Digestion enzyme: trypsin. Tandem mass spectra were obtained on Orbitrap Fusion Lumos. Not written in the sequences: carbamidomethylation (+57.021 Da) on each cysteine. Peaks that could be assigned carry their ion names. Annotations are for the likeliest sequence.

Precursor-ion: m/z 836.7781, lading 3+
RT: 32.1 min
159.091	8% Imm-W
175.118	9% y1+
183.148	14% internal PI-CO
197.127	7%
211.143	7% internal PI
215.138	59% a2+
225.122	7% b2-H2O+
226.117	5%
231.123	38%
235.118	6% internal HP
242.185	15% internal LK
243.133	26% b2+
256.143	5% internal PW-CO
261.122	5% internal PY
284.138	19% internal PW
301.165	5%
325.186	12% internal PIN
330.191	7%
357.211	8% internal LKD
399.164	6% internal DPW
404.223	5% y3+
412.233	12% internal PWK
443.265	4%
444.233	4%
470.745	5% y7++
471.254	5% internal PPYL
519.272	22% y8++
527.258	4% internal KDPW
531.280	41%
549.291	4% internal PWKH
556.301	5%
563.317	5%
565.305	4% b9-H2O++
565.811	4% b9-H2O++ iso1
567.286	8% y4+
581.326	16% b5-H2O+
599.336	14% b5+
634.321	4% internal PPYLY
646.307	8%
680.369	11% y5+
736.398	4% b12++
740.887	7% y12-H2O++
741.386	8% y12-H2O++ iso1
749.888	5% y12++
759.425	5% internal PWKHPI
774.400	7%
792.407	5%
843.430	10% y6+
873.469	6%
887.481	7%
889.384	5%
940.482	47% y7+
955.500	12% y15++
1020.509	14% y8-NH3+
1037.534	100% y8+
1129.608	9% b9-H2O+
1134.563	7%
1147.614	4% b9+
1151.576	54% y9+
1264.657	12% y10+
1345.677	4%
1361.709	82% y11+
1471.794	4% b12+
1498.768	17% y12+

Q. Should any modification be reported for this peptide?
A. No.

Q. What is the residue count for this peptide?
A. The peptide is 20 residues long.

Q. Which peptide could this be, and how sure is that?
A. EILKDPWKHPINPPYLYTQR
Estimated confidence: 99%

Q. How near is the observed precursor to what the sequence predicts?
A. -8.0 ppm, based on a calculated m/z of 836.7848.

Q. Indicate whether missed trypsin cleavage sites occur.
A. 2, namely after K4 and K8.

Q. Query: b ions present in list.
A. b2, b5, b9 and b12.